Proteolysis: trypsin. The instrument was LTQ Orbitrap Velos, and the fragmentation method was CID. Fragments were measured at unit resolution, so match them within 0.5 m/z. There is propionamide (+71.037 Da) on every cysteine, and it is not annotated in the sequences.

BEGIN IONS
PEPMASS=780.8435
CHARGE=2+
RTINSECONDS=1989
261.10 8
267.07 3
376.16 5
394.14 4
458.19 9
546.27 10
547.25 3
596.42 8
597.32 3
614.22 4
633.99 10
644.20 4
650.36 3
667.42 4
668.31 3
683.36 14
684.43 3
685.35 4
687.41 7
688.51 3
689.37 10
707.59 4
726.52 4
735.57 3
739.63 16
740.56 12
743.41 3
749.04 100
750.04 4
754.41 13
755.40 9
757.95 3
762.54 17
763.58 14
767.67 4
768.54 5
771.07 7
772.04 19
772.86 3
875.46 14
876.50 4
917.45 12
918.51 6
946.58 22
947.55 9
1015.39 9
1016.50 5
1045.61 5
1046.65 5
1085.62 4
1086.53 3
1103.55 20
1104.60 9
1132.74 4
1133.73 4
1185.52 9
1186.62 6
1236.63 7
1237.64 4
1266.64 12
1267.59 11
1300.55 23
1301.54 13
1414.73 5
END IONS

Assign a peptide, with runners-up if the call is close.
M[+15.9949]FYGEYAHGIDNK
Posterior probability: 99%

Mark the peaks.
261.10: y2 +NK
376.16: y3 +D
546.27: y5 +GI
683.36: y6 +H
754.41: y7 +A
917.45: y8 +Y
1046.65: y9 +E
1103.55: y10 +G
1266.64: y11 +Y
633.99: y11^2+
458.19: b3 +M[+15.9949]FY
644.20: b5 +GE
1015.39: b8 +YAH
1185.52: b10 +GI
1300.55: b11 +D
1414.73: b12 +N
1085.62: y10-18
267.07: a2
772.04: p-18^2+
547.25: y5 isotope
684.43: y6 isotope
918.51: y8 isotope
1016.50: b8 isotope
1104.60: y10 isotope
1186.62: b10 isotope
1267.59: y11 isotope
1301.54: b11 isotope

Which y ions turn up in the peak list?
y2, y3, y5, y6, y7, y8, y9, y10 and y11.

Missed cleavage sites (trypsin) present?
None.

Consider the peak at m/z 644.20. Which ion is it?
The ion observed at m/z 644.20 is b5. It represents the first 5 residues (MFYGE), charge 1+.

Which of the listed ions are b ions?
b3, b5, b8, b10, b11 and b12.